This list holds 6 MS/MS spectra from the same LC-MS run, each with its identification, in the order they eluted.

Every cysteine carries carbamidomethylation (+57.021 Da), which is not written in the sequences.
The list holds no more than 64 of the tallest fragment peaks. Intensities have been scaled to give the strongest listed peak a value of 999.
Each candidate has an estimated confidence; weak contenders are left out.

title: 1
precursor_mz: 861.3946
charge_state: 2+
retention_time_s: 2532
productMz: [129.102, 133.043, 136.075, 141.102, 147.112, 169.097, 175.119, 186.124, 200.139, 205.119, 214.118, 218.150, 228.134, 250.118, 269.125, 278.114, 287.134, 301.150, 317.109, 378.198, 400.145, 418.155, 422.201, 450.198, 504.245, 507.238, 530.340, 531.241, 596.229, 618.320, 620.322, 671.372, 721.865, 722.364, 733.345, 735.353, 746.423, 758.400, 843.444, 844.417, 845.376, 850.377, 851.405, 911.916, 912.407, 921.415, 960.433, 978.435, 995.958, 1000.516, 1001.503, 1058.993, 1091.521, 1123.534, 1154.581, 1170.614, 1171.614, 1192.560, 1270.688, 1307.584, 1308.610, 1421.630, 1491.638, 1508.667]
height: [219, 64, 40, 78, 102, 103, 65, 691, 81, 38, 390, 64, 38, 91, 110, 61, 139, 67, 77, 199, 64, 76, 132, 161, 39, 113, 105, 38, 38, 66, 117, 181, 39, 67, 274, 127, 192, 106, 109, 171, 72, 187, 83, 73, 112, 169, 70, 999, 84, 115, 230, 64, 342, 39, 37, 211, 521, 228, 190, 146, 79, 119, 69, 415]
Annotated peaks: y1 +K 147.112; y4 +SGS 378.198; y5 +E 507.238; y6 +L 620.322; y7 +D 735.353; y8 +D 850.377; y9 +A 921.415; y10 +G 978.435; y11 +L 1091.521; y12 +T 1192.560; y13 +D 1307.584; y14 +N 1421.630; y15 +S 1508.667; b2 +NV 214.118; b3 +S 301.150; y1-18 129.102; y10-18 960.433; y15-17 1491.638; a2 186.124; internal-SND 317.109; internal-SNDT 418.155
Likeliest peptide: NVSNDTLGADDLESGSK
Confidence: very high

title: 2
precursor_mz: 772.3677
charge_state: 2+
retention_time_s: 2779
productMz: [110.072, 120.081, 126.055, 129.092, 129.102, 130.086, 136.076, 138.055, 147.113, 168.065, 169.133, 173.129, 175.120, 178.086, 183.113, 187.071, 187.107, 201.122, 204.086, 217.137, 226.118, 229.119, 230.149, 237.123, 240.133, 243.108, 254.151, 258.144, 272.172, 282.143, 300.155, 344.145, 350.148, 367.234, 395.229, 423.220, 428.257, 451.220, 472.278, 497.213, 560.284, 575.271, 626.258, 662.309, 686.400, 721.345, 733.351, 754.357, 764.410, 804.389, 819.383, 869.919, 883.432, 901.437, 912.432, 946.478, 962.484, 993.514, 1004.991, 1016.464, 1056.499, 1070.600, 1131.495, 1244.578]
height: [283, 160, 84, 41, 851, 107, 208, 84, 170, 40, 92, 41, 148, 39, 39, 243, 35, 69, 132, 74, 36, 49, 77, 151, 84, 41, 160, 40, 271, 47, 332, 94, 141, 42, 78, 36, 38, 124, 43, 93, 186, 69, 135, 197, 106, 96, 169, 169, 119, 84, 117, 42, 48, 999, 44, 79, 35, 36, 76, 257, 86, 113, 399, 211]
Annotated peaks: y1 +R 175.120; y2 +P 272.172; y5 +SSE 575.271; y6 +S 662.309; y7 +A 733.351; y8 +A 804.389; y9 +P 901.437; y9^2+ 451.220; y10 +D 1016.464; y11 +D 1131.495; y12 +L 1244.578; b2 +EG 187.071; b3 +I 300.155; b11 1056.499; y9-18 883.432; b3-18 282.143; b4-18 395.229; internal-LD-28 201.122; internal-LD 229.119; internal-PAA 240.133; internal-LDD 344.145
Likeliest peptide: EGILDDPAASSSEPR
Confidence: very high

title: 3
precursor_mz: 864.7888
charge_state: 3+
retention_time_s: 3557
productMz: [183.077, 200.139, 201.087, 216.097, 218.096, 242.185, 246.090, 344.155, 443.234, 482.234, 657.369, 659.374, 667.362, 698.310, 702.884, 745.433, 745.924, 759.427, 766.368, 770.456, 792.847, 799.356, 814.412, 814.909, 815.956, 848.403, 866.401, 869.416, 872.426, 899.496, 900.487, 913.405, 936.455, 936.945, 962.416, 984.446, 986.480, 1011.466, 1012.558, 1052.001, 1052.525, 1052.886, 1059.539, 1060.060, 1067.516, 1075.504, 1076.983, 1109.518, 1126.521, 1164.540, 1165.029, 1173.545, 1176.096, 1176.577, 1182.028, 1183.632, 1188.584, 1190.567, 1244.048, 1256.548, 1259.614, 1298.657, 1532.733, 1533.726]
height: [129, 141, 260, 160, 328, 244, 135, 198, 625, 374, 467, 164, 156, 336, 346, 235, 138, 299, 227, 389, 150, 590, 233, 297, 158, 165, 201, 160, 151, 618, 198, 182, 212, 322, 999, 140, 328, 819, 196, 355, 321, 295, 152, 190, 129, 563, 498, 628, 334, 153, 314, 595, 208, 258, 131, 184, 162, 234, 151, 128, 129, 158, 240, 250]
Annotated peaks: y4 482.234; y6 +TD 698.310; y7 +T 799.356; y8 +Y 962.416; y9 +L 1075.504; y10 +L 1188.584; y11 +A 1259.614; y14 +GTD 1532.733; y21^2+ 1176.096; b2 +LK 242.185; b12^2+ 667.362; b13^2+ +A 702.884; b14^2+ +L 759.427; b15^2+ +L 815.956; y14 M+1 1533.726
Likeliest peptide: LKNIIQNHVGTDALLYTTDGSYR
Confidence: high

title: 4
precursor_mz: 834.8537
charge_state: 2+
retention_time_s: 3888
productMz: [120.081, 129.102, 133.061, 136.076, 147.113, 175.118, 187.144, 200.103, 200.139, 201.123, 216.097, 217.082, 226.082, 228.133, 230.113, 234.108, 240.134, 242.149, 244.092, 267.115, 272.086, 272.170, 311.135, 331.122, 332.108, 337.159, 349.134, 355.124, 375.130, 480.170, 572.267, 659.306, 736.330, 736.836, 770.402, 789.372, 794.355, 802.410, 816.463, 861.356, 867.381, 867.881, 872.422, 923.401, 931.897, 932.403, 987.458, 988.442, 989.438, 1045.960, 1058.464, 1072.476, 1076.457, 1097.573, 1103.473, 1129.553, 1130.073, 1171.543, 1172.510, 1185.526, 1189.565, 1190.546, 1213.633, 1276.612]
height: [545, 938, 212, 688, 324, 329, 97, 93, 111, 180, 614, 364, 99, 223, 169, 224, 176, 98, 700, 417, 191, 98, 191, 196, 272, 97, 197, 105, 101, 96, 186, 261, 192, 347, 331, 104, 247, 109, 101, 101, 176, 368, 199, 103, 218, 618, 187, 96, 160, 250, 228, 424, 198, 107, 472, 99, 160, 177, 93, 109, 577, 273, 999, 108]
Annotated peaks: y2 +QS 234.108; y3 +D 349.134; y4 +M 480.170; b9 861.356; b11 +TN 1076.457; y2-18 216.097; y2-17 217.082; y3-18 331.122; y3-17 332.108; b12-17 1172.510
Likeliest peptide: DSTGGSLNETNLMDQS
Confidence: high

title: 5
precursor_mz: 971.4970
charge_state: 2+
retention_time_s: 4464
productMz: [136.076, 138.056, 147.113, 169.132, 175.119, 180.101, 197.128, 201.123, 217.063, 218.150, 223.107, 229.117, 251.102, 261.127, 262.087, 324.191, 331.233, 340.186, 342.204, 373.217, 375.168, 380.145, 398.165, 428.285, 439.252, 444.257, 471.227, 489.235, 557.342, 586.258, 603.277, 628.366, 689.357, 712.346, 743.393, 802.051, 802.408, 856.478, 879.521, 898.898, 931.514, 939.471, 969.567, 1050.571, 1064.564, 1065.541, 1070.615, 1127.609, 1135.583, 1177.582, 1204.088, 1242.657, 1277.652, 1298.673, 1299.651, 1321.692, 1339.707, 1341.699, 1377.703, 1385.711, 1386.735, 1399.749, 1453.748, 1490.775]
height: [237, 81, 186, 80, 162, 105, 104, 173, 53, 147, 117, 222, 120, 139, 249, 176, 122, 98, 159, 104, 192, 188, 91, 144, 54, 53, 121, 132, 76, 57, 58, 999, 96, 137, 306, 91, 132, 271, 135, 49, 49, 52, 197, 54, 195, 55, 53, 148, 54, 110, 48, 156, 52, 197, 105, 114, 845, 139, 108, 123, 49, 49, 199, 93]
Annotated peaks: y1 +K 147.113; y2 +A 218.150; y3 +L 331.233; y6 +PAE 628.366; y7 +D 743.393; y8 +I 856.478; y9 +I 969.567; y10 +T 1070.615; y12 +DG 1242.657; y13 +P 1339.707; y14 +N 1453.748; b2 +EV 229.117; b3 +I 342.204; b4 +M[Oxidation] 489.235; b5 +N 603.277; y13-18 1321.692; b3-18 324.191; b4-18 471.227; b5-17 586.258; a2 201.123; internal-IM[Oxidation] 261.127; internal-M[Oxidation]N 262.087; internal-IM[Oxidation]N 375.168; internal-IIDP 439.252
Likeliest peptide: EVIM[Oxidation]NPDGTIIDPAELAK
Confidence: very high

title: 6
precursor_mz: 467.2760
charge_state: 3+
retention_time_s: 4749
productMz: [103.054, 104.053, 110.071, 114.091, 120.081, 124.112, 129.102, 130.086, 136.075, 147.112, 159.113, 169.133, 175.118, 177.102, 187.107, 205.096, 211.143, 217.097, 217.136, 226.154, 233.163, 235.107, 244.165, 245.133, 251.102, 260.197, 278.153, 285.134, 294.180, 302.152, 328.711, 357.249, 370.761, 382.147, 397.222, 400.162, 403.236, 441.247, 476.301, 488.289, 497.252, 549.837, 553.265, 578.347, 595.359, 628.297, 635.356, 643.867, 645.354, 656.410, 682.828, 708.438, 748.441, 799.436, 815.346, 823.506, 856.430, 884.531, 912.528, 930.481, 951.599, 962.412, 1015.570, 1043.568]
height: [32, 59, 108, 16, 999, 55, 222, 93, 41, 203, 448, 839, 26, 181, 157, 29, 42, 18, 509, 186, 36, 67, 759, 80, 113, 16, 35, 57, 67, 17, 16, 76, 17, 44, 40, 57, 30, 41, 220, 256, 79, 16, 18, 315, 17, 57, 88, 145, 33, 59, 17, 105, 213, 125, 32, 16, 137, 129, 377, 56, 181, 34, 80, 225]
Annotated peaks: y1 +K 147.112; y2 +P 244.165; y3 +L 357.249; y8 951.599; y8^2+ 476.301; y9^2+ +F 549.837; y10^2+ +G 578.347; y11^2+ +M 643.867; b2 +LM 245.133; b3 +G 302.152; b8 930.481; b9 +L 1043.568; y1-18 129.102; y1-17 130.086; y2-18 226.154; y11-17^2+ 635.356; a2 217.136; a9 1015.570; internal-GF-28 177.102; internal-GF 205.096; internal-LP 211.143; internal-PDRLL 595.359; internal-PDRLLL 708.438; M immonium 104.053; F immonium 120.081
Likeliest peptide: LMGFPDRLLLPK
Confidence: very high
Looks chimeric with: FDFHGPNFFFK (3+, m/z 468.22): y2 294.180; y3 441.247; b7 815.346; y7 856.430; b8 962.412

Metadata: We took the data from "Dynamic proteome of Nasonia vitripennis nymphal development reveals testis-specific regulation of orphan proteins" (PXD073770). Biological source: Nasonia vitripennis. The peptides result from digestion with trypsin. The mass spectrometer used for acquisition was Q Exactive HF.